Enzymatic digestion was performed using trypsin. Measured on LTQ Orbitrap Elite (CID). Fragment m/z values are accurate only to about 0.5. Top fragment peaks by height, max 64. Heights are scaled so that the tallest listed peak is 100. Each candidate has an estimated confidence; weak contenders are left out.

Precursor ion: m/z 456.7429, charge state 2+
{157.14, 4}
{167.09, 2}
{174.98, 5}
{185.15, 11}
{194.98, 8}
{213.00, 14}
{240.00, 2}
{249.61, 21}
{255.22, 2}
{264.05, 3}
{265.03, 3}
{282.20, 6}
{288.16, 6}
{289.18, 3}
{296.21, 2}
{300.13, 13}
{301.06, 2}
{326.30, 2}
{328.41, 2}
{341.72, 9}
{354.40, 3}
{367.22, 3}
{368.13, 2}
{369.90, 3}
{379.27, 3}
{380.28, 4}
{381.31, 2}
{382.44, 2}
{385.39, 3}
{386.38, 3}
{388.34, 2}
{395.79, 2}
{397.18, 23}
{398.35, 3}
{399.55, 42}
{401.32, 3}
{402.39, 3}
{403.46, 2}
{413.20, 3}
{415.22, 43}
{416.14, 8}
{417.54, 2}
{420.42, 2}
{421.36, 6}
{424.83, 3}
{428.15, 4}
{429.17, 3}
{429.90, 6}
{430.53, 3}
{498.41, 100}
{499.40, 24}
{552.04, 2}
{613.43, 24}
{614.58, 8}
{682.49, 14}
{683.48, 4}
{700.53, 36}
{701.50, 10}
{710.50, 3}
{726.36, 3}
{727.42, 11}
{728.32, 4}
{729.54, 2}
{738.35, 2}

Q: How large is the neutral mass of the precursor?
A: 911.471 Da, found by subtracting 1.00728 from the m/z and multiplying the difference by 2.

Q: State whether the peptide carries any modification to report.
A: Nope.

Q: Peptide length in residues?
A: Length: 8 residues.

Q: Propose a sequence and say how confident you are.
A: DPSDPLLR
How sure: 99%
Also possible: none found

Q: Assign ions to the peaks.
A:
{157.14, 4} y1-H2O
{167.09, 2} none
{174.98, 5} none
{185.15, 11} a2
{194.98, 8} none
{213.00, 14} b2
{240.00, 2} none
{249.61, 21} y4++
{255.22, 2} none
{264.05, 3} none
{265.03, 3} none
{282.20, 6} b3-H2O
{288.16, 6} y2
{289.18, 3} none
{296.21, 2} none
{300.13, 13} b3
{301.06, 2} none
{326.30, 2} none
{328.41, 2} none
{341.72, 9} y6-H2O++
{354.40, 3} none
{367.22, 3} none
{368.13, 2} none
{369.90, 3} none
{379.27, 3} none
{380.28, 4} none
{381.31, 2} none
{382.44, 2} none
{385.39, 3} none
{386.38, 3} none
{388.34, 2} none
{395.79, 2} none
{397.18, 23} b4-H2O
{398.35, 3} b4-H2O isotope
{399.55, 42} y7++
{401.32, 3} y3
{402.39, 3} none
{403.46, 2} none
{413.20, 3} none
{415.22, 43} b4
{416.14, 8} b4 isotope
{417.54, 2} none
{420.42, 2} none
{421.36, 6} none
{424.83, 3} none
{428.15, 4} none
{429.17, 3} none
{429.90, 6} none
{430.53, 3} none
{498.41, 100} y4
{499.40, 24} y4 isotope
{552.04, 2} none
{613.43, 24} y5
{614.58, 8} y5 isotope
{682.49, 14} y6-H2O
{683.48, 4} none
{700.53, 36} y6
{701.50, 10} y6 isotope
{710.50, 3} none
{726.36, 3} none
{727.42, 11} none
{728.32, 4} none
{729.54, 2} none
{738.35, 2} b7

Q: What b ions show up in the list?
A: b2, b3, b4 and b7.

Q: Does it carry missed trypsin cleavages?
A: Missed cleavages: none.